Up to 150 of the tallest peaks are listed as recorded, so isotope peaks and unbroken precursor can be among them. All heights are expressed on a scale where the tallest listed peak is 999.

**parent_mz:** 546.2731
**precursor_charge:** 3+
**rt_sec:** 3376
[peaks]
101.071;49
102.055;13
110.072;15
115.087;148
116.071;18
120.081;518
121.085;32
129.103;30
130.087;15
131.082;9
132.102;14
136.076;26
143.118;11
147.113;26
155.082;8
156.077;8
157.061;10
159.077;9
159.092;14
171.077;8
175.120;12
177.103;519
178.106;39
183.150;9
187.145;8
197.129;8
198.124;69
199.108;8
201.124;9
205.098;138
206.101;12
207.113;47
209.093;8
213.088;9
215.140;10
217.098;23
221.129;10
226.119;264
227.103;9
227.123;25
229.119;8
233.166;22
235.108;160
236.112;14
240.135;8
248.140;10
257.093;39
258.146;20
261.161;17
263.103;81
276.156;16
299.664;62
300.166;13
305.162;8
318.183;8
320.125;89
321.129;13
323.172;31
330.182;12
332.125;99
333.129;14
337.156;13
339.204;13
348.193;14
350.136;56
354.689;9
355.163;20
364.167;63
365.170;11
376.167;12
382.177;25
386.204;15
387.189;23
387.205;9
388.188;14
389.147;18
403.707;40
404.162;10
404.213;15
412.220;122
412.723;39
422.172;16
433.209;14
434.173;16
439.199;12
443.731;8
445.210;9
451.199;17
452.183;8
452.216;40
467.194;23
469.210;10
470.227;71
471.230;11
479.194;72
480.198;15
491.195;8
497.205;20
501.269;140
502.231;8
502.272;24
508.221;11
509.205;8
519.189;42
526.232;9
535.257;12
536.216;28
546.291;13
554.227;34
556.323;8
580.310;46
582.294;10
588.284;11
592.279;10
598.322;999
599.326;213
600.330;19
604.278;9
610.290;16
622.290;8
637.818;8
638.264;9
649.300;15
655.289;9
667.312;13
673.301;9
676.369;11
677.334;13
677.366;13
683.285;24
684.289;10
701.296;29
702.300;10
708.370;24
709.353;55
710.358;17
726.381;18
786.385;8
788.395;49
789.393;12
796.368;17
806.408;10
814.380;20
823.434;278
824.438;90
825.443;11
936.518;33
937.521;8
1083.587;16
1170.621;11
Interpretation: GFDFSFLPQPPQEK [very strong, 99%]
Chemical formula: C78H109N17O22 | Share of listed intensity explained: 82%
Peaks accounted for:
- y1, 147.113
- y2, 276.156
- y4, 501.269
- y5, 598.322
- y5^2+, 299.664
- y6, 726.381
- y7, 823.434
- y7^2+, 412.220
- y8, 936.518
- y9, 1083.587
- y10, 1170.621
- b2, 205.098
- b3, 320.125
- b4, 467.194
- b5, 554.227
- b6, 701.296
- b7, 814.380
- y1-H2O, 129.103
- y1-NH3, 130.087
- y2-H2O, 258.146
- y3-H2O, 386.204
- y3-NH3, 387.189
- y5-H2O, 580.310
- y6-H2O, 708.370
- y6-NH3, 709.353
- y6-H2O^2+, 354.689
- y7-NH3, 806.408
- y7-NH3^2+, 403.707
- b5-H2O, 536.216
- b6-H2O, 683.285
- b7-H2O, 796.368
- a2, 177.103
- a4, 439.199
- a5, 526.232
- a6, 673.301
- a7, 786.385
- int PQ-CO, 198.124
- int FS-CO, 207.113
- int FS-H2O, 217.098
- int PQ, 226.119
- int FL-CO, 233.166
- int FS, 235.108
- int FL, 261.161
- int FD, 263.103
- int PQP, 323.172
- int SFL-H2O, 330.182
- int DFS-H2O, 332.125
- int LPQ, 339.204
- int SFL, 348.193
- int DFS, 350.136
- int PQE, 355.163
- int FSF-H2O, 364.167
- int FSF, 382.177
- int PPQE, 452.216
- int FDFS, 497.205
- immonium Q, 101.071
- immonium E, 102.055
- immonium F, 120.081
- immonium F 13C, 121.085
- a2 13C, 178.106
- b2 13C, 206.101
- int PQ 13C, 227.123
- int FS 13C, 236.112
- y5^2+ 13C, 300.166
- b3 13C, 321.129
- int DFS-H2O 13C, 333.129
- int FSF-H2O 13C, 365.170
- y7^2+ 13C, 412.723
- y4 13C, 502.272
- y5 13C, 599.326
- y5 13C2, 600.330
- b6-H2O 13C, 684.289
- b6 13C, 702.300
- y6-NH3 13C, 710.358
- y7 13C, 824.438
- y7 13C2, 825.443
- y8 13C, 937.521

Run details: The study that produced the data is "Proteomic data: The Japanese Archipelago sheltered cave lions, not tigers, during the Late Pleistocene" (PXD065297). Experimental condition: organism: Panthera tigris; material: bone; setting: modern museum specimen; extract: ammonium bicarbonate extraction, trypsin digestion. The proteins underwent trypsin digestion. Acquired on Orbitrap Exploris 480 with HCD.